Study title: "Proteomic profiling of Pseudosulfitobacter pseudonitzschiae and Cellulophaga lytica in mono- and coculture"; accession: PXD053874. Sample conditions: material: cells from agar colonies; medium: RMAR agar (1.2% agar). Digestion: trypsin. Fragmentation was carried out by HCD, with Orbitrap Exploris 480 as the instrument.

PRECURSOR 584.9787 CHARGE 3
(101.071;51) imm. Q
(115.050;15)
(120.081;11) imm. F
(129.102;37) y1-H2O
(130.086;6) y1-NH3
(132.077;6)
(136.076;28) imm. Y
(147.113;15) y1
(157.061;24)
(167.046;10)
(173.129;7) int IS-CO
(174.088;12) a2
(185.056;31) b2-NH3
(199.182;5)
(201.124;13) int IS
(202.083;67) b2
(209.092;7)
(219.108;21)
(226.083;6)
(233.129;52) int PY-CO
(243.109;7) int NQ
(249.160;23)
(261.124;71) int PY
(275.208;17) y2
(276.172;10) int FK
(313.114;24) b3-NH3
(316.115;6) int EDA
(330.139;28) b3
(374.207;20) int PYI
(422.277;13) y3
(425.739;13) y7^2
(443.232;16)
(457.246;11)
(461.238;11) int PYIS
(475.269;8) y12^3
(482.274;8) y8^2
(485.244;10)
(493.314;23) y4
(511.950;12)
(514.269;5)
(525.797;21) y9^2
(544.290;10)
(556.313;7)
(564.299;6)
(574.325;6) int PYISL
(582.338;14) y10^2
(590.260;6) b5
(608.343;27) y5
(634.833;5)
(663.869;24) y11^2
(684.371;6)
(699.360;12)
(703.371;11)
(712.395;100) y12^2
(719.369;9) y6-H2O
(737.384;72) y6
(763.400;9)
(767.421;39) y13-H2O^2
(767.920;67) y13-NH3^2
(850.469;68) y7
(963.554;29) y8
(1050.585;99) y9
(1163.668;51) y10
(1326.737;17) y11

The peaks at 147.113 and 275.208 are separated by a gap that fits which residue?
With a residue mass of 128.095, lysine (K) matches the gap of 128.095.

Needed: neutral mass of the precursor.
1751.914 Da, calculated as (m/z − 1.00728) × 3.

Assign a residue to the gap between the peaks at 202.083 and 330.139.
The gap equals 128.056 and corresponds to glutamine (Q), which has a residue mass of 128.059.

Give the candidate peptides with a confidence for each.
SNQPYISLLEDAFKK
Confidence: 0.99